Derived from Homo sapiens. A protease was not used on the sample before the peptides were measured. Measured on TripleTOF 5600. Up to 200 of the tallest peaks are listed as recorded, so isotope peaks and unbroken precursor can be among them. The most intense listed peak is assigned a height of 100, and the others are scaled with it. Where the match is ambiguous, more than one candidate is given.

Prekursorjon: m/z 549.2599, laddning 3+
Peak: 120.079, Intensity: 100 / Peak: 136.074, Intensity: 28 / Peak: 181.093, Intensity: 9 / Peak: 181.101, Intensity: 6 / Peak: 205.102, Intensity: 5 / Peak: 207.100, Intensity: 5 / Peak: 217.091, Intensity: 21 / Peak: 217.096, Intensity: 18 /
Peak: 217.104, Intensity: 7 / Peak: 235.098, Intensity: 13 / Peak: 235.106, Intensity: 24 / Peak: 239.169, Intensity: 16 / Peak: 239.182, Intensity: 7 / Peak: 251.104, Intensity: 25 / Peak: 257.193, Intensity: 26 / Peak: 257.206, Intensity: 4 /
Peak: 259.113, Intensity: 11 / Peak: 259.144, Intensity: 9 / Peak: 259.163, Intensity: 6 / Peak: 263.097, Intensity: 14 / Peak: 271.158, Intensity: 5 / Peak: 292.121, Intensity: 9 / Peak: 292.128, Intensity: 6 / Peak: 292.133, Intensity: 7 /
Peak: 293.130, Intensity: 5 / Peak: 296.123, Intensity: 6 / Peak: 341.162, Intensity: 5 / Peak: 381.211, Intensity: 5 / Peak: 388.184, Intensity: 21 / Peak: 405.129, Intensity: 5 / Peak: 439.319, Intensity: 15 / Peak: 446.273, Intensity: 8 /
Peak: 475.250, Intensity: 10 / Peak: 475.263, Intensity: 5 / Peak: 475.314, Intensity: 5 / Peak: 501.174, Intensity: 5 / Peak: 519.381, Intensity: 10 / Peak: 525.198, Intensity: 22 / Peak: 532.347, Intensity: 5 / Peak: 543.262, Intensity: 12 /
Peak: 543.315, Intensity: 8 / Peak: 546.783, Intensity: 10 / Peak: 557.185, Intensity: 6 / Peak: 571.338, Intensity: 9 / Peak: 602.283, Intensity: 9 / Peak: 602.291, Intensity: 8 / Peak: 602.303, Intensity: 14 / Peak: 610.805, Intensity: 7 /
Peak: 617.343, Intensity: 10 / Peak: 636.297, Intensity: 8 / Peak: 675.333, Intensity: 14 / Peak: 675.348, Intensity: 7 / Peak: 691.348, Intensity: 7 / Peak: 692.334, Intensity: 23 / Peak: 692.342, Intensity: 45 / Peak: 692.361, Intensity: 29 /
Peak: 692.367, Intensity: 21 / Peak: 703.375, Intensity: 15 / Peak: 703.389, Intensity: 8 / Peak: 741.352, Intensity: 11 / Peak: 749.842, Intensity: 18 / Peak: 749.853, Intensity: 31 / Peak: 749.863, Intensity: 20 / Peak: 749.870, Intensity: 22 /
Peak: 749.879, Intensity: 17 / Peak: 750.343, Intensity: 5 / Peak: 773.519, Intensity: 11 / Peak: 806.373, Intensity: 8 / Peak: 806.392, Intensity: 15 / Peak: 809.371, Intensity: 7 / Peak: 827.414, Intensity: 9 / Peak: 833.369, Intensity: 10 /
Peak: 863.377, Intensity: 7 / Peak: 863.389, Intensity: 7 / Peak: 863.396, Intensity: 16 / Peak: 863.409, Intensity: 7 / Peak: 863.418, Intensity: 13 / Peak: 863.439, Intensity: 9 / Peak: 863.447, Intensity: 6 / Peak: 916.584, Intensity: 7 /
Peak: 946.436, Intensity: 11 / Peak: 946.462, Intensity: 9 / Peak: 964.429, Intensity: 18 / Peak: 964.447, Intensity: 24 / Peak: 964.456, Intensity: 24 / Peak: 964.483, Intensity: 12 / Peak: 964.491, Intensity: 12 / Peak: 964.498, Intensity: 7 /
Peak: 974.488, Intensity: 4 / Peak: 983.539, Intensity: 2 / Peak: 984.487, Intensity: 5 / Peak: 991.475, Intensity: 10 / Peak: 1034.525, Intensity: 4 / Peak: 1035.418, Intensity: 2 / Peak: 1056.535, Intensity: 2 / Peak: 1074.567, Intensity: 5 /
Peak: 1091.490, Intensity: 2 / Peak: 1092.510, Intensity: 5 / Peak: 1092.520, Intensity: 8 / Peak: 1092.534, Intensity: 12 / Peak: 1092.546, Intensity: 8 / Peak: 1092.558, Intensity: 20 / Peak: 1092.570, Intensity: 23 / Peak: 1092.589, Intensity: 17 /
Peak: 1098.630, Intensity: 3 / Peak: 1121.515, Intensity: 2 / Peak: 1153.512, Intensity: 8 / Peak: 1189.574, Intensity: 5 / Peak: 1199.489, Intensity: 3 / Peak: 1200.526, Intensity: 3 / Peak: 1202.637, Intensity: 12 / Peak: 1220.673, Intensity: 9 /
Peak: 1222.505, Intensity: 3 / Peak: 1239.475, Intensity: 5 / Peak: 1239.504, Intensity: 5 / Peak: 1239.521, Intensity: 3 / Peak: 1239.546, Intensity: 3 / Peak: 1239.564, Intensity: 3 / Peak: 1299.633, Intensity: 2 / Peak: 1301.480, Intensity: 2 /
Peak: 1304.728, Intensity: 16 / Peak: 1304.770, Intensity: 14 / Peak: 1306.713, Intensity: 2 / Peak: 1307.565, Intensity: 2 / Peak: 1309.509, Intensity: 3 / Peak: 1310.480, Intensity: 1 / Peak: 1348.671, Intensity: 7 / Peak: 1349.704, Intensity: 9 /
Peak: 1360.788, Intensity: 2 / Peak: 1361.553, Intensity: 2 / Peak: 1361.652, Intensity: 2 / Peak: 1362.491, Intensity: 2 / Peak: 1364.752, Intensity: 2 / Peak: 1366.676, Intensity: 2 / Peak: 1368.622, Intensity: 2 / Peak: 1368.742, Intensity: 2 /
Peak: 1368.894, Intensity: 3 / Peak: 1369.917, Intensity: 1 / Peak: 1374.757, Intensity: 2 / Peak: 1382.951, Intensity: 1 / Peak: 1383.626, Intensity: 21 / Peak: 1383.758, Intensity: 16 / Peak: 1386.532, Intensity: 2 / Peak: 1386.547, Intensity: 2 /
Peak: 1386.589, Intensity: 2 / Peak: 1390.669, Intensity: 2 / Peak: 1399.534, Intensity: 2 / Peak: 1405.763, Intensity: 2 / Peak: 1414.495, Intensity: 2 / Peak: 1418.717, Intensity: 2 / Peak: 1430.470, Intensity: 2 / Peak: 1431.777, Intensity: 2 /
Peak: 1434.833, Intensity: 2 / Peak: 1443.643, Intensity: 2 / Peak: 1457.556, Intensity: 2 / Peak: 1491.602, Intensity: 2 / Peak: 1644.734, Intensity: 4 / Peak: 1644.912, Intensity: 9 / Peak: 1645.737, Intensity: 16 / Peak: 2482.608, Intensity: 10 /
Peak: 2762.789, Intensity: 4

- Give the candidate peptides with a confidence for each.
  FDYQKTGMDNWIK (firm, 99%)

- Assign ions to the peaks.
  120.08 -> Imm-F, 692.34 -> y11++, 749.85 -> y12++, 136.07 -> Imm-Y, 235.11 -> a2+, 964.46 -> y8+, 806.39 -> y6+, 263.10 -> b2+, 543.26 -> precursor-H2O+++, 946.44 -> y8-H2O+, 546.78 -> y9++, 602.29 -> y10-NH3++, 446.27 -> y3+, 1092.55 -> y9+, 675.35 -> y5+, 863.41 -> y7+, 610.81 -> y10++, 1074.57 -> y9-H2O+, 1200.53 -> b10+, 1386.59 -> b11+, 1366.68 -> y11-NH3+

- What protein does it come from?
  Interferon alpha/beta receptor 1 (IFNAR1, P17181), residues 63 to 75.